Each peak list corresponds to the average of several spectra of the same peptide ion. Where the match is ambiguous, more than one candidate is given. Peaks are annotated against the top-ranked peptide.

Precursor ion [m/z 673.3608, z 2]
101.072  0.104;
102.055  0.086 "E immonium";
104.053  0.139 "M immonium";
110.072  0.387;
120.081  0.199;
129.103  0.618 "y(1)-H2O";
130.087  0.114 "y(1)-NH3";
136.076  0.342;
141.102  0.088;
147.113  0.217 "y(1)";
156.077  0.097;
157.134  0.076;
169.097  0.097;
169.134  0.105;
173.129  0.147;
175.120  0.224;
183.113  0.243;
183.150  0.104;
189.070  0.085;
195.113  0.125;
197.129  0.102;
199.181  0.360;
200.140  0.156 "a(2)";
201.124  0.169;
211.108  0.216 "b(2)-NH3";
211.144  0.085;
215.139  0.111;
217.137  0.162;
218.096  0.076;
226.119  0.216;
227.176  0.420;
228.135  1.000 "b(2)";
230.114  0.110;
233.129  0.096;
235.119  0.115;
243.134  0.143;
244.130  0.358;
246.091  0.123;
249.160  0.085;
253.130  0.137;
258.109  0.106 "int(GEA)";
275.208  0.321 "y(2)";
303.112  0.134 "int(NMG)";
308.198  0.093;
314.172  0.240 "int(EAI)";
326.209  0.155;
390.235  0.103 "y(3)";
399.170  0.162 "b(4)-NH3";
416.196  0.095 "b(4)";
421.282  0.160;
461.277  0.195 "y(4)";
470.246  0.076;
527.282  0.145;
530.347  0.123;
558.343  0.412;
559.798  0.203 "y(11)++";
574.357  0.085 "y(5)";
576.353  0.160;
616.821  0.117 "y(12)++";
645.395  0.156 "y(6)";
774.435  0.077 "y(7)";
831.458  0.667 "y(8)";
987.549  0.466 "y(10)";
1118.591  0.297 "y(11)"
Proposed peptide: LNMGVGEAIADKK 99%
Formula: C57H100N16O19S | Calculated monoisotopic mass: 1344.7071 Da | Share of listed intensity explained: 47% | Backbone bonds with an ion: 12 of 12 | Protein: Large ribosomal subunit protein uL5 (rplE, P62399) | Taxon: Escherichia coli

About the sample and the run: The biological source of the sample is Escherichia coli. Fragmentation by HCD.